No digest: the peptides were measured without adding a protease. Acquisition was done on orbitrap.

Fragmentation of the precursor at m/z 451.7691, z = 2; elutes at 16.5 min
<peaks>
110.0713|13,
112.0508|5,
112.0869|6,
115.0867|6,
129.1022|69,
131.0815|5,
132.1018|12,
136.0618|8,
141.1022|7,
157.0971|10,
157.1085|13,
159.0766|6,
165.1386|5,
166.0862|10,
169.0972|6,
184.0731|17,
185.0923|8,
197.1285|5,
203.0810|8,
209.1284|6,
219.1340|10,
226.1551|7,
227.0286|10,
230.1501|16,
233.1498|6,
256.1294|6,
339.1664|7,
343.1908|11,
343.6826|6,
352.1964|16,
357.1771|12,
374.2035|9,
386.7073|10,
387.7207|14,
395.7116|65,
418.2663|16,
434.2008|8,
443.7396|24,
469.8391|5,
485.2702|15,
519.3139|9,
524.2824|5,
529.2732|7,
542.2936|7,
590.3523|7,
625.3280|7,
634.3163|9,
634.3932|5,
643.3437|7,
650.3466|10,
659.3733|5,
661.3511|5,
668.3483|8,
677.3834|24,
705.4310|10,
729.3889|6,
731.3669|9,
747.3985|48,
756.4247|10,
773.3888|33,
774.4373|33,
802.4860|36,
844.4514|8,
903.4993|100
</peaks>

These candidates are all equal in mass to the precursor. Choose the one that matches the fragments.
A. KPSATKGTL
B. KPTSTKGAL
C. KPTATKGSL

(A)

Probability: 0.95
Ion assignments:
132.10 y1
209.13 b2-NH3
226.16 b2
233.15 y2
387.72 y8 2+
418.27 y4
485.27 b5
519.31 y5
590.35 y6
659.37 y7-H2O
677.38 y7
756.42 y8-H2O
774.44 y8